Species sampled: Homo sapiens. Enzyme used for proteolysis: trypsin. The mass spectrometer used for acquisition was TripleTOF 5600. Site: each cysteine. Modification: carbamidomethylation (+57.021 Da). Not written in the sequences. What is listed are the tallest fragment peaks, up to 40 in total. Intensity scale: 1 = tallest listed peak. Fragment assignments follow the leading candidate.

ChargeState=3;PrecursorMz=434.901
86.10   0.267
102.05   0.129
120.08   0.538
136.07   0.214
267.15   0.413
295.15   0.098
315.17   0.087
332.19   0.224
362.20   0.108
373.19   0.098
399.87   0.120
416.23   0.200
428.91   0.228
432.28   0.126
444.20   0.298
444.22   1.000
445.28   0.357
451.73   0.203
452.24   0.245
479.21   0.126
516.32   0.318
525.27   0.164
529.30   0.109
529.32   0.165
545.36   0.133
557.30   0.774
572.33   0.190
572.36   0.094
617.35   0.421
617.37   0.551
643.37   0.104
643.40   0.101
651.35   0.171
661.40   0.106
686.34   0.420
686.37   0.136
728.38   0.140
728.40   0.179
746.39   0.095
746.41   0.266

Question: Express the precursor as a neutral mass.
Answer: The expression (m/z − 1.00728) × 3 evaluates to 1301.681 Da.

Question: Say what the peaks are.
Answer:
332.19: y3
445.28: y4
516.32: y5
617.37: y6
746.41: y7
373.19: b3
444.22: b4
557.30: b5
686.34: b6
315.17: y3-17
728.40: y7-18
416.23: a4
428.91: prec-18^3
86.10: L/I immonium

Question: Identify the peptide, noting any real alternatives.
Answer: RDTALETALNAK
ID confidence: near certain